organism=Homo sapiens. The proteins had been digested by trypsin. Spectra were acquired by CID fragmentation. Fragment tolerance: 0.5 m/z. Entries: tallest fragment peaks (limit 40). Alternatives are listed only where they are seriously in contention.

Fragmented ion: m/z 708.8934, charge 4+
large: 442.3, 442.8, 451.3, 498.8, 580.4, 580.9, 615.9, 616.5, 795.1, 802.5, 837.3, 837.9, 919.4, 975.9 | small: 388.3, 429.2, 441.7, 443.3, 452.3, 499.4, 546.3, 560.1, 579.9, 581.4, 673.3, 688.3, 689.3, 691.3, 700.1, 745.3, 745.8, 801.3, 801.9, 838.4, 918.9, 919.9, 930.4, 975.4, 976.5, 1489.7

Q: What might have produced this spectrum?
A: ADLEMQIESLTEELAYLK[TMTpro]K[TMTpro]
Estimated probability: 0.99

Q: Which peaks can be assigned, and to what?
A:
  429.2 b4
  442.3 y2^2
  451.3 y1
  452.3 y1 13C
  498.8 y3^2
  560.1 b5
  580.4 y4^2
  615.9 y5^2
  616.5 b11^2
  688.3 b6
  745.3 b13^2
  801.3 b7
  801.9 b14^2 or y8^2
  837.9 b15^2
  919.4 b16^2
  930.4 b8
  975.9 b17^2
  1489.7 b13

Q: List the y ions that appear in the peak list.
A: y1, y2, y3, y4 and y5.